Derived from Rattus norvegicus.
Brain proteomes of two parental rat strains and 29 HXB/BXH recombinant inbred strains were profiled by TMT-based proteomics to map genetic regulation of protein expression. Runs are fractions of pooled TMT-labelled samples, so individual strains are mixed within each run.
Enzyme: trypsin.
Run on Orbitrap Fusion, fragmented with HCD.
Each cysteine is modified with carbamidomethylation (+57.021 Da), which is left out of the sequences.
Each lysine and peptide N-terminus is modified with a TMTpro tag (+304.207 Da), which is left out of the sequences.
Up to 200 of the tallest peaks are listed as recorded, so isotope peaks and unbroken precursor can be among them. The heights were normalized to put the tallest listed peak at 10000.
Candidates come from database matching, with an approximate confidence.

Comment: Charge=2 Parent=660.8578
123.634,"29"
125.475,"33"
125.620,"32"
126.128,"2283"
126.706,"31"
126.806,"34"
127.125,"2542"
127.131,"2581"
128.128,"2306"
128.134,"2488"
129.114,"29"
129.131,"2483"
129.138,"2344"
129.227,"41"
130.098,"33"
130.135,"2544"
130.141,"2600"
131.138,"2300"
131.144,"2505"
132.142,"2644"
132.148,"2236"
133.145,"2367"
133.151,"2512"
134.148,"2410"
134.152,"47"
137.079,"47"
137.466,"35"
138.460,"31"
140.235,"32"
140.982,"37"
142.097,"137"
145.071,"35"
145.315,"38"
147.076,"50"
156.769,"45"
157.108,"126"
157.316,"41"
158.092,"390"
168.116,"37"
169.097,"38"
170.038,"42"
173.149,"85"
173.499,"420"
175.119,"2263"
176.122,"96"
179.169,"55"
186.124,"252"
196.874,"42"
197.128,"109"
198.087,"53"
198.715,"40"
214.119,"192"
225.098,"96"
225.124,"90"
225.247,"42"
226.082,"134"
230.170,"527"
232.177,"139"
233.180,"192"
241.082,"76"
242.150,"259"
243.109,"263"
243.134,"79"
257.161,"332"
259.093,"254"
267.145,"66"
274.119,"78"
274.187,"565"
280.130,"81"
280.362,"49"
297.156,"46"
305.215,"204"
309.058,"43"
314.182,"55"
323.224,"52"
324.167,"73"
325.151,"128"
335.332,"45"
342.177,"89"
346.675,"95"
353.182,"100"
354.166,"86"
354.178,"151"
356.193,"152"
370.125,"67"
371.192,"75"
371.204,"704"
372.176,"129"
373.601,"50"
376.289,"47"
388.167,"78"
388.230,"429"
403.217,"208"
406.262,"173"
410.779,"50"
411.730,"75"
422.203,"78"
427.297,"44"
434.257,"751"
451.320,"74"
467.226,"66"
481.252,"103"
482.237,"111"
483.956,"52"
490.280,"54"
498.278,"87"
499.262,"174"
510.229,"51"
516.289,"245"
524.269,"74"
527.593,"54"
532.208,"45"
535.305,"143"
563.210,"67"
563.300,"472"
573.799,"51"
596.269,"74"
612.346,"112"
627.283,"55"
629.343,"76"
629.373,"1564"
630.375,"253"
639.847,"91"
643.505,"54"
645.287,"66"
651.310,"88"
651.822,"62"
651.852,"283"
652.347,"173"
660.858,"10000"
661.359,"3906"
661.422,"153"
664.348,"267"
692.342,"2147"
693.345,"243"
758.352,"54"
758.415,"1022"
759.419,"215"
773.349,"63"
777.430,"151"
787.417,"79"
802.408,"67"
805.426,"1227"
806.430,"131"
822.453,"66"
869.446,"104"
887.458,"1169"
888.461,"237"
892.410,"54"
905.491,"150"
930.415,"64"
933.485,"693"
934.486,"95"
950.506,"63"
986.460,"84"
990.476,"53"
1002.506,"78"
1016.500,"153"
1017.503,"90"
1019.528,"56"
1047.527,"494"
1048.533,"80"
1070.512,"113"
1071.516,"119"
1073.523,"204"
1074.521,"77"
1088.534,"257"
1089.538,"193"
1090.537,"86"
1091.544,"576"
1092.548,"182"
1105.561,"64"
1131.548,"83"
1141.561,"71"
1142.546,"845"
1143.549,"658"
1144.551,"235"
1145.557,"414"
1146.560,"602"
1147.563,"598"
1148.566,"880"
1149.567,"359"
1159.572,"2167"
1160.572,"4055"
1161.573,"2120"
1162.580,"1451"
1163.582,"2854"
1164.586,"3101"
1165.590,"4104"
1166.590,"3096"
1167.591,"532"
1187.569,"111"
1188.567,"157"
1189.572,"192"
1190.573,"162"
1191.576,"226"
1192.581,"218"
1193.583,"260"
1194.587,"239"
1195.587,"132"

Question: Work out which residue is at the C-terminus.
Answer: R (arginine).

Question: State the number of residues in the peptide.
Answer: Peptide length = 8 residues.

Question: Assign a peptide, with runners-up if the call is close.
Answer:
* EEELQNVR	99%

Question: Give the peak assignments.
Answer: 660.86 prec++, 661.36 prec++ isotope, 132.14 reporter ion, 130.14 reporter ion, 127.13 reporter ion, 130.14 reporter ion, 127.13 reporter ion, 133.15 reporter ion, 131.14 reporter ion, 128.13 reporter ion, 129.13 reporter ion, 134.15 reporter ion, 133.15 reporter ion, 129.14 reporter ion, 128.13 reporter ion, 131.14 reporter ion, 126.13 reporter ion, 175.12 y1, 132.15 reporter ion, 692.34 b3, 629.37 y5, 805.43 b4, 887.46 y7, 758.42 y6, 434.26 b1, 371.20 y3-NH3, 933.49 b5, 274.19 y2, 1047.53 b6, 563.30 b2, 388.23 y3, 158.09 y1-NH3, 257.16 y2-NH3, 651.85 prec-H2O++, 664.35 a3, 630.38 y5 isotope, 516.29 y4, 693.35 b3 isotope, 888.46 y7 isotope, 759.42 y6 isotope, 305.22 tag ion, 499.26 y4-NH3, 406.26 a1, 652.35 prec-H2O++ isotope, 356.19 int. LQN, 777.43 a4, 905.49 a5, 535.31 a2, 806.43 b4 isotope, 372.18 int. EEL, 157.11 y1-H2O, 612.35 y5-NH3, 869.45 y7-H2O, 353.18 int. ELQ-H2O, 176.12 y1 isotope, 934.49 b5 isotope, 342.18 int. QNV, 498.28 y4-H2O, 354.17 int. EEL-H2O, 1048.53 b6 isotope, 787.42 b4-H2O, 371.19 int. ELQ, 1019.53 a6, 134.15 reporter ion, 129.11 imm(R)

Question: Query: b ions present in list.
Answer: b1, b2, b3, b4, b5 and b6.

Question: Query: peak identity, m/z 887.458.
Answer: For m/z 887.458, the assignment is y7: the last 7 residues (EELQNVR), charge 1+.

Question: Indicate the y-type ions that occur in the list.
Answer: y1, y2, y3, y4, y5, y6 and y7.

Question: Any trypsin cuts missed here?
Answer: Missed sites: 0.